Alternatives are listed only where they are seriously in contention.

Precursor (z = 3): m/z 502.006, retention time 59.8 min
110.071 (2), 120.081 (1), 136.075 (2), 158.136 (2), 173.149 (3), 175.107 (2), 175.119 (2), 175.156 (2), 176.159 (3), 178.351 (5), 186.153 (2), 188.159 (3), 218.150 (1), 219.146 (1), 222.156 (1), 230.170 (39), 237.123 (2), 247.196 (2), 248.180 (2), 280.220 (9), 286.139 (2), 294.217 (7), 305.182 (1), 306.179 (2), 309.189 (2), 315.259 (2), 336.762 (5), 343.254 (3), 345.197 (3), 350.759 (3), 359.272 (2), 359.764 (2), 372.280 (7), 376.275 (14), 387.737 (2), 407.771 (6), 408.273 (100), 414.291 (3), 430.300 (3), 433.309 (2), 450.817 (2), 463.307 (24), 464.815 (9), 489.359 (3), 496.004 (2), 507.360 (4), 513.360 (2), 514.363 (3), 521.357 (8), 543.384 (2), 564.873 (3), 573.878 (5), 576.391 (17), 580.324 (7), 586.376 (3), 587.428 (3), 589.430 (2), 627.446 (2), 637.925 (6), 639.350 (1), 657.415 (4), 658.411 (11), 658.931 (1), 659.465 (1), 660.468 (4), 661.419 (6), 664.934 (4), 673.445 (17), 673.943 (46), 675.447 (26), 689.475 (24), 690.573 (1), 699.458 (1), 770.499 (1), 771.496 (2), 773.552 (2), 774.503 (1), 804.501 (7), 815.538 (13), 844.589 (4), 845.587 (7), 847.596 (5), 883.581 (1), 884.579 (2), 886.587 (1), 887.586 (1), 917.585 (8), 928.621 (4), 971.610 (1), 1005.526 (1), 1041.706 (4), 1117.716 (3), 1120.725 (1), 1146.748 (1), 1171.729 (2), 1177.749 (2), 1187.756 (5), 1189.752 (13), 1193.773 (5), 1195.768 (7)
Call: (tmt)-K(tmt)LDILSK(tmt) (leaning); alternatively (tmt)-K(tmt)LDLISK(tmt) (doubtful); alternatively (tmt)-K(tmt)IDLLSK(tmt) (doubtful)
Mass alone cannot separate the I and L versions.
Observed mass: 1502.996 Da
What each peak is (first sequence): intact tag at 230.170, b1 2+ at 294.217, b2 2+ at 350.759, y1 at 376.275, b3 2+ at 408.273, y2 at 463.307, b4 2+ at 464.815, parent-H2O 3+ at 496.004, b5 2+ at 521.357, b6 2+ at 564.873, y3 at 576.391, b1 at 587.428, y4 at 689.475, y5 at 804.501, b3 at 815.538, y6 at 917.585, b4 at 928.621, b5 at 1041.706

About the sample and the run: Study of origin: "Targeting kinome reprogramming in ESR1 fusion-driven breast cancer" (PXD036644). Species listed for the study: Homo sapiens and Mus musculus. Sample details: material: patient-derived xenograft tumor; clinical group: ER-positive breast cancer; fraction: 05. Proteins were proteolysed with trypsin. Fragmentation: HCD; instrument: LTQ Orbitrap.